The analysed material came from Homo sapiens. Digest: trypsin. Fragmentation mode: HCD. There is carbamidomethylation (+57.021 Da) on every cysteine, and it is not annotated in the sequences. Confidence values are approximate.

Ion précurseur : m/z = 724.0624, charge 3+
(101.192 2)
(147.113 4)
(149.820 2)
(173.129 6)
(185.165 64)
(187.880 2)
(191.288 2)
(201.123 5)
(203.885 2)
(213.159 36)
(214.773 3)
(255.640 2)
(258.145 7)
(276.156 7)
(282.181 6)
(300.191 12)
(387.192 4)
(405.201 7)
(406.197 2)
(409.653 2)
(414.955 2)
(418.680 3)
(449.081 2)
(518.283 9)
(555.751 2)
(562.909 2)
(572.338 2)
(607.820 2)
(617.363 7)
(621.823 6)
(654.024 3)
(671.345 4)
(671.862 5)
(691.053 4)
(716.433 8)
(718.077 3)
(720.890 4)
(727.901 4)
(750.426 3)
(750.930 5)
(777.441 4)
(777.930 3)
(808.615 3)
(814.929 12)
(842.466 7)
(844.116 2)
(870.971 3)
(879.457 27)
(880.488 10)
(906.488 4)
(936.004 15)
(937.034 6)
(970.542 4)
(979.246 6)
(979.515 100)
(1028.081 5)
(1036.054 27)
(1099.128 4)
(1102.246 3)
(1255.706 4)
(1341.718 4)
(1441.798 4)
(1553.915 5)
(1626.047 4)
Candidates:
#1 VLSLEEDVLRYHVVLEEK - 0.99
Elemental formula: C98H160N24O31
Calculated mass: 2169.1681 Da
Backbone bonds with an ion: 12 of 17
Source protein: Stabilin-2 (STAB2, Q8WWQ8)
Location: 1191-1208
Measured neutral mass: 2169.165 Da
Residues the ladder does not order: D7-H12
Assigned peaks: 979.515 [y16++]; 185.165 [a2]; 213.159 [b2]; 1036.054 [y17++]; 879.457 [y14++]; 936.004 [y15++]; 300.191 [b3]; 814.929 [y13++]; 518.283 [y4]; 716.433 [y6]; 276.156 [y2]; 617.363 [y5]; 405.201 [y3]; 258.145 [y2-H2O]; 282.181 [b3-H2O]; 173.129 [internal LS-CO]; 201.123 [internal LS]; 750.930 [y12++ iso1]; 147.113 [y1]; 387.192 [y3-H2O]; 750.426 [y12++]